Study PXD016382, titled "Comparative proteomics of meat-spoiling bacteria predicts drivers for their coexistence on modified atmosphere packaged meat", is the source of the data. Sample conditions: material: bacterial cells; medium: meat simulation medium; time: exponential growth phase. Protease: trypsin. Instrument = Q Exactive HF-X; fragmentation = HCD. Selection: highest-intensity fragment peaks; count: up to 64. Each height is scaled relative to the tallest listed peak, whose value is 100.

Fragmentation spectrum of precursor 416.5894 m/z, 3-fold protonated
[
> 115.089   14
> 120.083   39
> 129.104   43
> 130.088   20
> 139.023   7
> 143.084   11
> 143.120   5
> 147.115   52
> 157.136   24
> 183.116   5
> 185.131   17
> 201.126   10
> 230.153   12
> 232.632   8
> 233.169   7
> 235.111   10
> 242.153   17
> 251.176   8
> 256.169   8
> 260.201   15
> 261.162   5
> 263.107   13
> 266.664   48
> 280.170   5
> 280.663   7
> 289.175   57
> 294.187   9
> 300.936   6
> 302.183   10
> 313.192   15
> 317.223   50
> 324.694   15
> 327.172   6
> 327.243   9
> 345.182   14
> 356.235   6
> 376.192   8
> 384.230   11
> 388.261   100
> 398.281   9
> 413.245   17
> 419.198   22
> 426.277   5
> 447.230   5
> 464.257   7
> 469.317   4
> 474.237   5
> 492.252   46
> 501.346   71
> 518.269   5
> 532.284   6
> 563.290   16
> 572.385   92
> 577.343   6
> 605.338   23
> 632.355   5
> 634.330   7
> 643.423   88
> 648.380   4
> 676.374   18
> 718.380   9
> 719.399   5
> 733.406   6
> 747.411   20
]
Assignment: TKDFIAALAGLK
P(correct): 99%
Modifications: none | Calculated monoisotopic mass: 1246.7285 Da | Mass error: +14.3 ppm | Share of listed intensity explained: 73% | Bonds covered: 10 of 11 | Protein match: Large ribosomal subunit protein uL4 (rplD, A0A1D2KCZ3) | Position in protein: 136-147 | Protein's organism: Brochothrix thermosphacta | Neutral mass: 1246.746 Da | Order taken from the database: T1-K2
Annotation: y1 147.115; y2 260.201; y3 317.223; y4 388.261; y5 501.346; y5++ 251.176; y6 572.385; y7 643.423; b2 230.153; b3 345.182; b4 492.252; b5 605.338; b6 676.374; b7 747.411; y1-H2O 129.104; y1-NH3 130.088; b3-H2O 327.172; b4-H2O 474.237; a4 464.257; a5 577.343; a6 648.380; internal AA-CO 115.089; internal AA 143.084; internal IA-CO 157.136; internal IA 185.131; internal FI-CO 233.169; internal DF-CO 235.111; internal LAG 242.153; internal IAA 256.169; internal FI 261.162; internal DF 263.107; internal ALAG 313.192; internal DFI 376.192; internal DFIA 447.230; imm F 120.083